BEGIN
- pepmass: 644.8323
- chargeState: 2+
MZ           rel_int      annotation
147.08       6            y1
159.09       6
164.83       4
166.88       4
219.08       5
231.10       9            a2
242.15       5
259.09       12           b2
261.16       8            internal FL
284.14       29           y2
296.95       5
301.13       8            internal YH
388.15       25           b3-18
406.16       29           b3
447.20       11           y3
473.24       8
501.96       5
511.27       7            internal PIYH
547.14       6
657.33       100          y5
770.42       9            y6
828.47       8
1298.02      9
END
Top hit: EEFLIPIYHQ
Reliability: almost certain, 99%
Alternative assignments: nothing close
Elemental formula: C62H89N13O17
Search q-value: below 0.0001
From protein: Acetyl-CoA carboxylase 1 (ACACA, Q13085)
Position in protein: 2172-2181
Organism: Homo sapiens
Observed mass: 1287.650 Da
Stretches of unproven order: P6-I7

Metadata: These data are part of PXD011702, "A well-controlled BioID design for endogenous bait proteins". The sample is from Homo sapiens. Conditions of this sample: strain: HCT116; material: cells; treatment: doxorubicin and biotin; dose: doxorubicin 1 µM; biotin 50 µM; time: 24 h; medium: McCoy's 5A with dialyzed FBS; extract: streptavidin enrichment of biotinylated proteins. The proteins underwent trypsin digestion. Mass spectrometer: Q Exactive. The peak lists were processed by MaxQuant, which moves fragments of known charge to their 1+ m/z.